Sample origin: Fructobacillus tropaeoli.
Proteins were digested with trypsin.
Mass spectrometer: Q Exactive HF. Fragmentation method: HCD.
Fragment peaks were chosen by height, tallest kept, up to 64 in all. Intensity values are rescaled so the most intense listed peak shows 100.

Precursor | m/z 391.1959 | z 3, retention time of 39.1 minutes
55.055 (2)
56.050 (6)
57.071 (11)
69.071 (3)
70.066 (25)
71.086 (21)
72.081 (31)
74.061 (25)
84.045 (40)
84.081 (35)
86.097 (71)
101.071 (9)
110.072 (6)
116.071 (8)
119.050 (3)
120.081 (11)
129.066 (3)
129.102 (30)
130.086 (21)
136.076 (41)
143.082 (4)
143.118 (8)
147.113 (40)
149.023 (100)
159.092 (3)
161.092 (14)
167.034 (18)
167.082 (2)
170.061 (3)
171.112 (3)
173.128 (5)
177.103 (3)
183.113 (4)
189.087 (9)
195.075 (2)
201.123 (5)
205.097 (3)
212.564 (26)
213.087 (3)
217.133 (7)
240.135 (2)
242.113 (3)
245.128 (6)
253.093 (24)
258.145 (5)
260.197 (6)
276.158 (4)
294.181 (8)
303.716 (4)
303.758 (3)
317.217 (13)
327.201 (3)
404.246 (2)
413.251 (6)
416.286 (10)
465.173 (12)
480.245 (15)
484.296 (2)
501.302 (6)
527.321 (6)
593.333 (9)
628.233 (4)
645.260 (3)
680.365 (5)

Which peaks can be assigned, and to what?
ion	m/z
y1	147.113
y1 2+	74.061
y2	260.197
y3	317.217
y4	416.286
b2	253.093
b4	465.173
b5	628.233
y1-H2O	129.102
y1-NH3	130.086
y5-NH3	527.321
int(GI-CO)	143.118
int(GI)	171.112
int(PD)	213.087
imm P	70.066
imm V	72.081
imm Q-NH3	84.045
imm K-NH3	84.081
imm L/I	86.097
imm Q	101.071
imm H	110.072
imm Y	136.076

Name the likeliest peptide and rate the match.
1. DHPDYQVGIK	0.99

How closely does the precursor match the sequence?
The expected m/z is 391.1963, making the error -0.9 ppm.

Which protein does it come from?
Periplasmic component/domain (HisJ) (R53137_KAKDMLNK_01014, A0ABM9MWG8), residues 209 to 218; it is shared, with other genes numbering 1.

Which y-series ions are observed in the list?
y1, y2, y3 and y4.

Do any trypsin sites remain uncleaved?
No missed cleavages.